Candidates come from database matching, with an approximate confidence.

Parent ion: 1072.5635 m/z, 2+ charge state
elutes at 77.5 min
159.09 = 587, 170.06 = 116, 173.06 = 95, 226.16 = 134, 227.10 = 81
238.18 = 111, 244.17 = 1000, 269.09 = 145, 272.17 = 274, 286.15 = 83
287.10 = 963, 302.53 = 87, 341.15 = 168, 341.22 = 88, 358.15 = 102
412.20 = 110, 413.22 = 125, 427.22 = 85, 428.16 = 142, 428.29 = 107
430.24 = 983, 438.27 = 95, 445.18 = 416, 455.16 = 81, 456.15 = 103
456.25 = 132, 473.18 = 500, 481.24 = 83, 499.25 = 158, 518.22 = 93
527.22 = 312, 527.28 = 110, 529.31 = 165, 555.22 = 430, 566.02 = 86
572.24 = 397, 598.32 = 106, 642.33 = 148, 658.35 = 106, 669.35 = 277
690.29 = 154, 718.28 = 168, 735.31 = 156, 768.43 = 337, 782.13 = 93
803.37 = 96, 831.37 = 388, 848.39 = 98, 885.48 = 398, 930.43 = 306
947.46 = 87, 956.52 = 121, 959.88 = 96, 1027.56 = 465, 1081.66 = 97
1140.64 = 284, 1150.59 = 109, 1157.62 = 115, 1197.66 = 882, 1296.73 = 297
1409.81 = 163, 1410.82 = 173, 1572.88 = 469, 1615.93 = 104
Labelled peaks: 244.17 y2+ | 430.24 y3+ | 287.10 b3+ | 1197.66 y12+ | 159.09 immonium W | 473.18 b4+ | 1572.88 y15+ | 1027.56 y10+ | 555.22 b5-NH3+ | 445.18 a4+ | 885.48 y8+ | 572.24 b5+ | 831.37 b7-NH3+ | 930.43 b8-NH3+ | 1296.73 y13+ | 1140.64 y11+ | 1410.82 y14+ isotope | 718.28 b6-NH3+ | 529.31 y4+ | 1409.81 y14+ | 735.31 b6+ | 269.09 b3-H2O+ | 226.16 y2-H2O+ | 413.22 y3-NH3+ | 956.52 y9+ | 658.35 y5+ | 456.15 b4-NH3+ | 358.15 int. GNW | 848.39 b7+ | 173.06 b2+ | 341.22 int. VGLA | 947.46 b8+ | 286.15 int. WV | 455.16 b4-H2O+
Sequences that fit:
1. DGNWVYLVGLAAGAVEVWPK (99%)
Elemental formula: C102H150N24O27 | Bond coverage: 15 of 19 | Taxon: Coprothermobacter proteolyticus | Neutral mass: 2143.112 Da | Residues whose order the peaks leave open: D1-G2, G13-V15, P19-K20

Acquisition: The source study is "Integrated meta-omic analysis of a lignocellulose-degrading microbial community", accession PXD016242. Experimental condition: organism: SEM1b microbial consortium (Ruminiclostridium thermocellum, Coprothermobacter proteolyticus, Methanothermobacter thermautotrophicus and others); material: cells from culture; medium: spruce cellulose medium; time: 13 h. The protein sample was treated with trypsin for digestion. MS/MS on Q Exactive, fragmentation by HCD.